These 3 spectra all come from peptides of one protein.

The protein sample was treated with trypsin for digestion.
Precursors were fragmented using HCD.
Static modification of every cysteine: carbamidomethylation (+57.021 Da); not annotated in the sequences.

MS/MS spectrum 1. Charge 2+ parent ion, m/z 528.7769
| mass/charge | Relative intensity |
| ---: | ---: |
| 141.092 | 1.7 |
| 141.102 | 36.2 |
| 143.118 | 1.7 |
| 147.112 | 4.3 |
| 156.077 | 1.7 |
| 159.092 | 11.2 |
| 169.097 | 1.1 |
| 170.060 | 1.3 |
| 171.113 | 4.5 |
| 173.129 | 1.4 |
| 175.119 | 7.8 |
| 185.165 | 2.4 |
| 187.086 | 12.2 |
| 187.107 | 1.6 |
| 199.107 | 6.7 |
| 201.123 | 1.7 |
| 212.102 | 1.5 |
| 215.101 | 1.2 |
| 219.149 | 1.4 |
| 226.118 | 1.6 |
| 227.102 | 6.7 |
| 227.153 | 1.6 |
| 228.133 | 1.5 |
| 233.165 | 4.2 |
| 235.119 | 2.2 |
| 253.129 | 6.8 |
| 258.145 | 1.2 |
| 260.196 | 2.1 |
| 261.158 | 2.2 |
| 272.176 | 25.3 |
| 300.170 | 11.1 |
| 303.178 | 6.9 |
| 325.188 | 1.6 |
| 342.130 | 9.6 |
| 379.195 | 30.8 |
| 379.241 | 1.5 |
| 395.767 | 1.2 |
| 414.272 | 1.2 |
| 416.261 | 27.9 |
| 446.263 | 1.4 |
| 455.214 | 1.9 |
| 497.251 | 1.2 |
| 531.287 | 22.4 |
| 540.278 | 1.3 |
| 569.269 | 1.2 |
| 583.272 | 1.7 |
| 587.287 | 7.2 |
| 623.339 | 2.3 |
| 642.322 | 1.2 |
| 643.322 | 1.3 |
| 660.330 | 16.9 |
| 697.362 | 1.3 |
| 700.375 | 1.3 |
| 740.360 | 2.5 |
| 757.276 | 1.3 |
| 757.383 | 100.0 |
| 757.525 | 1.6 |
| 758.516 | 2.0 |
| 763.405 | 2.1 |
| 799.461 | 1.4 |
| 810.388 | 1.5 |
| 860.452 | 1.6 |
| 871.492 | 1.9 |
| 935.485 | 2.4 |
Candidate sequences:
* LWPEDIGAR - 99%
Fragment assignments: internal IG-CO at 143.118, W immonium at 159.092, internal IG at 171.113, y1 at 175.119, internal PE-CO at 199.107, internal PE at 227.102, a2 at 272.176, b2 at 300.170, y3 at 303.178, internal PED at 342.130, y7++ at 379.195, y4 at 416.261, internal PEDI at 455.214, y5 at 531.287, internal PEDIGA at 583.272, y6-H2O at 642.322, y6 at 660.330, y7-NH3 at 740.360, y7 at 757.383

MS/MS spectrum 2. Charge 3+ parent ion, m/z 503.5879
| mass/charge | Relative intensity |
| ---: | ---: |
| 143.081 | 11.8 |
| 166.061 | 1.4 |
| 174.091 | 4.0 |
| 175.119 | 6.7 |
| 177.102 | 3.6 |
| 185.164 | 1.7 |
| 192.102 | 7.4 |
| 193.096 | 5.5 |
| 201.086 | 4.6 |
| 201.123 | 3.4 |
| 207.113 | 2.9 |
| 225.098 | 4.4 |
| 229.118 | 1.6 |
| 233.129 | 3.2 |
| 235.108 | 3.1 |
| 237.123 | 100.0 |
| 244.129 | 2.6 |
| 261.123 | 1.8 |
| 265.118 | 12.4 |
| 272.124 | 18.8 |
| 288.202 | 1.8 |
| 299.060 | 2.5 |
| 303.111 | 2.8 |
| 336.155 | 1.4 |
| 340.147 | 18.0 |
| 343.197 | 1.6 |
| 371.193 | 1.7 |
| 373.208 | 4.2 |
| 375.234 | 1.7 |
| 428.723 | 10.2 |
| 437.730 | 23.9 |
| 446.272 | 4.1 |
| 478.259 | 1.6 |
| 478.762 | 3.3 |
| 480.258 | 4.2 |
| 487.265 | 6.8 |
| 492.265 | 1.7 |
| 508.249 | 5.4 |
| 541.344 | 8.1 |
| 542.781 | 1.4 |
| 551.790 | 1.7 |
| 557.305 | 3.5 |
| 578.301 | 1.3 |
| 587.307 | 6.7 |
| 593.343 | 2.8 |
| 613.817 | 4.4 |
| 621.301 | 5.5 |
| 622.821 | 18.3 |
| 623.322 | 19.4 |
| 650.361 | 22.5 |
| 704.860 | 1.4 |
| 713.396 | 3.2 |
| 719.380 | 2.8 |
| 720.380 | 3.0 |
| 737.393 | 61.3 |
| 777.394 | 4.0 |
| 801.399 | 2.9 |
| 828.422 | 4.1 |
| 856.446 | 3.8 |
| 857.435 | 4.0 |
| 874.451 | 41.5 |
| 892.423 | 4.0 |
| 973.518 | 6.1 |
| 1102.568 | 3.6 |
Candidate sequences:
* TYAAEVHSGFASLR - 99%
Fragment assignments: internal AA at 143.081, y1 at 175.119, internal AE at 201.086, internal SL at 201.123, internal YA-CO at 207.113, internal HS at 225.098, internal EV at 229.118, internal YA at 235.108, a2 at 237.123, b2 at 265.118, internal AAE at 272.124, y2 at 288.202, b3 at 336.155, internal AAEV at 371.193, y3 at 375.234, y8-H2O++ at 428.723, y8++ at 437.730, y4 at 446.272, y9-H2O++ at 478.259, y9++ at 487.265, y10-H2O++ at 542.781, y10++ at 551.790, y11-H2O++ at 578.301, y11++ at 587.307, y5 at 593.343, y12-H2O++ at 613.817, y12++ at 622.821, y12++ M+1 at 623.322, y6 at 650.361, y7-H2O at 719.380, y7 at 737.393, y8-H2O at 856.446, y8-NH3 at 857.435, y8 at 874.451, y9 at 973.518, y10 at 1102.568

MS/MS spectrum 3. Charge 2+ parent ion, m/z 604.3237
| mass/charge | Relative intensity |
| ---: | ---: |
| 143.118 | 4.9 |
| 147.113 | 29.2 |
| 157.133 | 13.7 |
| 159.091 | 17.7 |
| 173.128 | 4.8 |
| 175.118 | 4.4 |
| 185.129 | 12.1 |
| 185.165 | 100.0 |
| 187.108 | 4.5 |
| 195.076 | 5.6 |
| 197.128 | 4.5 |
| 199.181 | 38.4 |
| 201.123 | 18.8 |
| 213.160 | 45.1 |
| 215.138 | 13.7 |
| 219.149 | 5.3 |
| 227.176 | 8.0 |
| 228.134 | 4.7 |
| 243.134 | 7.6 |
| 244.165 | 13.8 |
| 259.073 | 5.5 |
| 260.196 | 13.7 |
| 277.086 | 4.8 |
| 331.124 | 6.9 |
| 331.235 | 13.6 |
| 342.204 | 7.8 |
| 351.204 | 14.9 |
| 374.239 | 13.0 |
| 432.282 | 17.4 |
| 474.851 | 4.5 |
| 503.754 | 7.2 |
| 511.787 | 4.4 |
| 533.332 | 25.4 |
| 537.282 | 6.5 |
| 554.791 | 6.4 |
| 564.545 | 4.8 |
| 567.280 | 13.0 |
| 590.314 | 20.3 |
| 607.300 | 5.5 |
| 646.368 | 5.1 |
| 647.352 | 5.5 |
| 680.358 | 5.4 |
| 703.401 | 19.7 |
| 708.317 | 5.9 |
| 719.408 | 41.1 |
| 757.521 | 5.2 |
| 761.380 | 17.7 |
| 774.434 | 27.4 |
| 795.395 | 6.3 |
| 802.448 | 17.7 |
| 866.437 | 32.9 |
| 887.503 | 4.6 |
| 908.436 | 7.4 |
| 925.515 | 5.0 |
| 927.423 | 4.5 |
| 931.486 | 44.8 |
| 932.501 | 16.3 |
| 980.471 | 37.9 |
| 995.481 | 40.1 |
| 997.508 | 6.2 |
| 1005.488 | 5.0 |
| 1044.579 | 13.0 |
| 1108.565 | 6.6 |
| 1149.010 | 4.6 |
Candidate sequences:
* VLEM(+15.99)WTTALK - 99%
Fragment assignments: y1 at 147.113, internal AL-CO at 157.133, W immonium at 159.091, internal AL at 185.129, a2 at 185.165, b2 at 213.160, internal LE-CO at 215.138, internal LE at 243.134, internal EM(+15.99)-H2O at 259.073, y2 at 260.196, internal EM(+15.99) at 277.086, y3 at 331.235, b3 at 342.204, y6-H2O++ at 351.204, y4 at 432.282, y5 at 533.332, y9++ at 554.791, y6 at 719.408, y7-CH4SO at 802.448, y7 at 866.437, y8-CH4SO at 931.486, y8 at 995.481, y9-CH4SO at 1044.579, y9 at 1108.565

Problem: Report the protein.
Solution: Glutathione S-transferase (B9G79_03200, A0A1Z3N597, Bdellovibrio bacteriovorus).

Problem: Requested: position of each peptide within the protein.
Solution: LWPEDIGAR (93-101), TYAAEVHSGFASLR (106-119), VLEMWTTALK (146-155).

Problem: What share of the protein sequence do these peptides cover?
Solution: Coverage: 33 of 222 residues, 15%.